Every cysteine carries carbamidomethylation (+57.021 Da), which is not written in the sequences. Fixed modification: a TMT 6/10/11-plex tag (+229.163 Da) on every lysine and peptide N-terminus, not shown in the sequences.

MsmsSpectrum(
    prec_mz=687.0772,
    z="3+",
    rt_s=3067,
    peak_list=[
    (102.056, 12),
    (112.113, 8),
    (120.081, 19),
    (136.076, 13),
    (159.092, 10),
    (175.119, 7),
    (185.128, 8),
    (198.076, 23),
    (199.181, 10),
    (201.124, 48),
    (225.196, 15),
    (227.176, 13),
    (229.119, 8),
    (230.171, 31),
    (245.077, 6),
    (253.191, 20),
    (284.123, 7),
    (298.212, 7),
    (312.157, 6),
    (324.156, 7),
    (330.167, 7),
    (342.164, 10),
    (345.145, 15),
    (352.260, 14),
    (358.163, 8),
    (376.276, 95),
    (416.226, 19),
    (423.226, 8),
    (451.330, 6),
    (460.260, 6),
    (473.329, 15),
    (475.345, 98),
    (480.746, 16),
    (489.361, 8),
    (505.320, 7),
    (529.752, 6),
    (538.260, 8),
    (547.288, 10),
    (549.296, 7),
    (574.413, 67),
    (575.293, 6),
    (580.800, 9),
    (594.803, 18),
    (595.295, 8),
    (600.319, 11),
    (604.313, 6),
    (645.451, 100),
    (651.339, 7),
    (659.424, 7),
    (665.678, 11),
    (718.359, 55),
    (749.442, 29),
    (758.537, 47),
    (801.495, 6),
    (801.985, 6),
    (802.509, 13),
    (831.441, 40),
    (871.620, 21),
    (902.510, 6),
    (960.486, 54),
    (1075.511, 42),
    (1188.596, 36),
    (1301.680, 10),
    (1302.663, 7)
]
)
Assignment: ETSGNLEN[+0.9840]LLLAVVK
Est. probability: 99%
Modified residues: deamidation on N8
Theoretical neutral mass: 2058.1978 Da
Error: +5.8 ppm
Intensity explained: 67%
Backbone bonds with an ion: 13 of 14
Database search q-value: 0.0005
Observed mass: 2058.210 Da
Marked peaks: 102.06: E immonium, 185.13: internal-LA, 199.18: internal-LL-CO, 201.12: internal-N[+0.9840]L-CO, 227.18: internal-LL, 229.12: internal-N[+0.9840]L, 230.17: intact tag, 245.08: internal-EN[+0.9840], 298.21: internal-LLA, 358.16: internal-LEN[+0.9840], 376.28: y1, 460.26: b2, 475.35: y2, 547.29: b3, 574.41: y3, 604.31: b4, 645.45: y4, 718.36: b5, 758.54: y5, 831.44: b6, 871.62: y6, 960.49: b7, 1075.51: b8, 1188.60: b9, 1301.68: b10

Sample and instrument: The analysed material came from Rattus norvegicus. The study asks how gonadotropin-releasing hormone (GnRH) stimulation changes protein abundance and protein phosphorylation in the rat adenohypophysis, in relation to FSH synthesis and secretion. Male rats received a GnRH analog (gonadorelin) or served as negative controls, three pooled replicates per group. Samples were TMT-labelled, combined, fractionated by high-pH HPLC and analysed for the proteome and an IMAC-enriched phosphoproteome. Recorded for this sample: material: adenohypophysis; multiplexed conditions: negative control and GnRH (gonadorelin) treated. Cleavage enzyme: trypsin. The measurements used Q Exactive HF as the mass spectrometer and HCD for fragmentation.